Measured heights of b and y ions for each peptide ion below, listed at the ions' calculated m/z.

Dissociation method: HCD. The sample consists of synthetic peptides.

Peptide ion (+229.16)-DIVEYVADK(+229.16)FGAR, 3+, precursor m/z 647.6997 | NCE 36
175.119[29] (y_1)
303.178[6] (y_3)
345.197[37] (b_1)
404.256[100] (y_5++)
450.246[6] (y_4)
458.281[21] (b_2)
461.769[6] (y_6++)
497.288[7] (y_7++)
546.822[11] (y_8++)
557.350[25] (b_3)
628.353[25] (y_9++)
686.392[48] (b_4)
692.875[11] (y_10++)
742.409[21] (y_11++)
746.427[10] (b_9++)
798.951[18] (y_12++)
807.504[10] (y_5)
819.961[10] (b_10++)
848.472[16] (b_11++)
849.456[32] (b_5)
883.990[20] (b_12++)
948.524[11] (b_6)
993.568[11] (y_7)
1134.588[16] (b_8)
1384.742[5] (y_10)

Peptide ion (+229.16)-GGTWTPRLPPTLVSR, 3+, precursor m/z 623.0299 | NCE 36
175.119[74] (y_1)
262.151[6] (y_2)
287.192[8] (b_1)
336.706[7] (y_6++)
361.219[4] (y_3)
385.232[31] (y_7++)
445.261[20] (b_3)
474.303[4] (y_4)
493.274[57] (b_7++)
549.817[18] (b_8++)
568.351[16] (y_10++)
575.351[6] (y_5)
598.343[7] (b_9++)
618.875[4] (y_11++)
631.340[31] (b_4)
672.404[29] (y_6)
697.393[44] (b_11++)
711.914[4] (y_12++)
732.388[53] (b_5)
753.935[60] (b_12++)
762.438[4] (y_13++)
769.457[100] (y_7)
790.949[4] (y_14++)
803.469[28] (b_13++)
846.985[37] (b_14++)
882.541[38] (y_8)

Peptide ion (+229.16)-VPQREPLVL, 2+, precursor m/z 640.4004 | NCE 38
132.102[3] (y_1)
231.170[14] (y_2)
329.239[100] (b_1)
355.729[20] (b_4++)
420.250[25] (b_5++)
426.291[1] (b_2)
441.307[5] (y_4)
468.777[11] (b_6++)
476.285[1] (y_8++)
525.319[40] (b_7++)
554.350[9] (b_3)
574.853[32] (b_8++)
710.451[2] (b_4)
726.451[2] (y_6)
839.494[6] (b_5)
854.509[1] (y_7)
951.562[93] (y_8)
1049.630[4] (b_7)

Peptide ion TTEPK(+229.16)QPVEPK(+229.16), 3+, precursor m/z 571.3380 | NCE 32
203.103[13] (b_2)
237.168[10] (y_2++)
332.145[2] (b_3)
376.276[16] (y_1)
399.750[21] (y_5++)
457.761[10] (b_6++)
473.328[100] (y_2)
555.821[7] (b_8++)
602.371[44] (y_3)
620.343[3] (b_9++)
642.408[6] (y_7++)
690.934[50] (y_8++)
701.440[10] (y_4)
755.456[9] (y_9++)
786.456[9] (b_5)
798.492[58] (y_5)
914.514[20] (b_6)

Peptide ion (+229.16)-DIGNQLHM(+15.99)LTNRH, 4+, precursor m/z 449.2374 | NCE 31
156.077[62] (y_1)
213.614[3] (y_3++)
264.138[3] (y_4++)
308.820[9] (y_7+++)
312.178[5] (y_2)
320.680[3] (y_5++)
345.197[85] (b_1)
346.515[4] (y_8+++)
394.198[25] (y_6++)
426.221[38] (y_3)
458.281[100] (b_2)
462.727[71] (y_7++)
504.277[7] (b_7++)
515.303[95] (b_3)
519.269[40] (y_8++)
527.268[29] (y_4)
577.795[11] (b_8++)
583.298[11] (y_9++)
629.346[38] (b_4)
640.353[27] (y_5)
668.831[9] (y_11++)
757.404[14] (b_5)
787.388[18] (y_6)
870.488[7] (b_6)
924.447[6] (y_7)

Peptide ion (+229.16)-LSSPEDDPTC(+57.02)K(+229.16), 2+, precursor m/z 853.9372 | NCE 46
343.254[100] (b_1)
376.276[44] (y_1)
430.286[87] (b_2)
517.318[41] (b_3)
536.306[47] (y_2)
637.354[21] (y_3)
734.407[87] (y_4)
743.414[7] (b_5)
849.434[5] (y_5)
858.441[17] (b_6)
964.461[2] (y_6)
973.468[18] (b_7)
1190.556[2] (y_8)

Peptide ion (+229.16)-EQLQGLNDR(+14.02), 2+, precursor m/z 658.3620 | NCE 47
189.135[100] (y_1)
304.162[7] (y_2)
359.213[54] (b_1)
418.204[3] (y_3)
487.271[58] (b_2)
531.289[2] (y_4)
588.310[5] (y_5)
600.355[17] (b_3)
716.369[2] (y_6)
728.414[10] (b_4)
785.435[12] (b_5)
829.453[2] (y_7)
898.520[1] (b_6)
957.511[2] (y_8)

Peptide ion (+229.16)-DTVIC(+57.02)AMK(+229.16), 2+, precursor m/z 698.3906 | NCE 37
345.197[73] (b_1)
376.276[83] (y_1)
446.245[97] (b_2)
507.316[42] (y_2)
545.313[100] (b_3)
578.353[41] (y_3)
658.397[60] (b_4)
738.384[80] (y_4)
818.428[47] (b_5)
851.468[41] (y_5)
889.465[39] (b_6)
950.536[20] (y_6)
1020.506[22] (b_7)
1051.584[23] (y_7)

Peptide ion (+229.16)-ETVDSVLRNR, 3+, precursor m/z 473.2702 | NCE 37
175.119[26] (y_1)
223.135[1] (y_3++)
279.677[4] (y_4++)
289.162[11] (y_2)
329.211[2] (y_5++)
359.213[22] (b_1)
372.727[100] (y_6++)
430.241[9] (y_7++)
445.263[2] (y_3)
460.260[44] (b_2)
479.775[5] (y_8++)
530.299[17] (y_9++)
558.347[6] (y_4)
559.329[22] (b_3)
565.324[5] (b_8++)
622.346[14] (b_9++)
674.356[91] (b_4)
744.448[3] (y_6)
761.388[38] (b_5)
859.474[5] (y_7)
860.456[9] (b_6)
1059.591[2] (y_9)

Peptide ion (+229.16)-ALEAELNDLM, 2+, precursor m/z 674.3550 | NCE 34
150.058[7] (y_1)
263.142[39] (y_2)
301.207[3] (b_1)
414.291[4] (b_2)
543.334[14] (b_3)
614.371[31] (b_4)
743.414[100] (b_5)
856.498[22] (b_6)
970.541[9] (b_7)
1085.568[61] (b_8)

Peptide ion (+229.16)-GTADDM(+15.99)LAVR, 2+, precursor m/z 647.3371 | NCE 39
175.119[100] (y_1)
274.187[10] (y_2)
287.192[15] (b_1)
345.224[10] (y_3)
388.239[11] (b_2)
458.309[10] (y_4)
459.276[9] (b_3)
574.303[40] (b_4)
605.344[7] (y_5)
689.330[51] (b_5)
720.371[3] (y_6)
836.366[8] (b_6)
949.450[2] (b_7)
1020.487[2] (b_8)